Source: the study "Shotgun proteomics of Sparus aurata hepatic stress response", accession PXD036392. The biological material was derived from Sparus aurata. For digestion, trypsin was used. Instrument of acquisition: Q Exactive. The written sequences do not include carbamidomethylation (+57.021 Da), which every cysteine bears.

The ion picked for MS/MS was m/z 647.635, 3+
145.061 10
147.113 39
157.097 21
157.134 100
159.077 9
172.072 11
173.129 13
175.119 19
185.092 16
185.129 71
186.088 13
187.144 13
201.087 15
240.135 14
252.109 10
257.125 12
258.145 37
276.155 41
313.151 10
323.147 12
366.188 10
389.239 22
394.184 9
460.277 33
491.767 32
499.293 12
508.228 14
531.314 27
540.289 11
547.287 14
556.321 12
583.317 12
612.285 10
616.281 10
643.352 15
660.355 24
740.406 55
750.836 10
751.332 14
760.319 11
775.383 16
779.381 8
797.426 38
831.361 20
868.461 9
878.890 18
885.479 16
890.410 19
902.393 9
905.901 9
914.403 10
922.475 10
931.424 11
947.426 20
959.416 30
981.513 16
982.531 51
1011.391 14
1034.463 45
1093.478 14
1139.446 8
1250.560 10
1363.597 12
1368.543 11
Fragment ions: 145.061 is SG internal, 147.113 is y1, 157.134 is a2, 185.129 is b2, 186.088 is AN internal, 201.087 is EA internal, 252.109 is HN internal, 257.125 is AAN internal, 258.145 is y2-H2O, 276.155 is y2, 323.147 is NAH internal, 389.239 is y3, 394.184 is ANAH internal, 460.277 is y4, 531.314 is y5, 616.281 is y12-H2O++, 660.355 is y6, 750.836 is y14++, 751.332 is y14++ 13C, 775.383 is y7, 779.381 is b8, 878.890 is y17++, 890.410 is y8, 905.901 is y18-NH3++, 914.403 is y18++, 947.426 is y9, 1034.463 is y10, 1363.597 is y13
Best match: LAANAHNSQSGDDEAAIEK
Confidence in the match: 0.99
Modifications: none; Chemical formula: C78H125N25O33; Intensity explained: 53%; Backbone bonds with an ion: 15 of 18; Protein match: Kinesin family member 13B (KIF13B, A0A671Y6M5); Location: 1347-1365; Taxon: Sparus aurata; Order not shown by the fragments: A3-A5, N7-S8